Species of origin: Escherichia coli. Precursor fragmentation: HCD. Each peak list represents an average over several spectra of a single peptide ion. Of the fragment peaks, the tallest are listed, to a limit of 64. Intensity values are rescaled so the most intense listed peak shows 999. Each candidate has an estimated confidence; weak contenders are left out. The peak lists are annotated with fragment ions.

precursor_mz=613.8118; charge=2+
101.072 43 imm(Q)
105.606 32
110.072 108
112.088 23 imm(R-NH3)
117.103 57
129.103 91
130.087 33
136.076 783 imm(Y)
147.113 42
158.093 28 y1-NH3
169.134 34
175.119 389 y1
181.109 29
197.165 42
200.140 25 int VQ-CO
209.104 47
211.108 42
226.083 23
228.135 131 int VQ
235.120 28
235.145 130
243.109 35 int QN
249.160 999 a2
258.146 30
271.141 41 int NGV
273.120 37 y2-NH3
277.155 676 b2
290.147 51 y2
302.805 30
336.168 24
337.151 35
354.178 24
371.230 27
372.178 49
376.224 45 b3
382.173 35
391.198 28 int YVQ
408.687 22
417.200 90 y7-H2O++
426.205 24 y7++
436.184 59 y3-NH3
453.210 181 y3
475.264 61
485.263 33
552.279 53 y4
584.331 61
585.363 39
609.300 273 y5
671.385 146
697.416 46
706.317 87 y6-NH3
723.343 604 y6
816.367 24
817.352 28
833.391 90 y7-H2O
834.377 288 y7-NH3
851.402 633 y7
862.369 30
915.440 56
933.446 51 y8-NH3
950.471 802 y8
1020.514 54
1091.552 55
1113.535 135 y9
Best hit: LYVQNGVYDR [0.99]
Modified residues: none
Molecular formula: C55H83N15O17
Order not fixed by the main ion series: none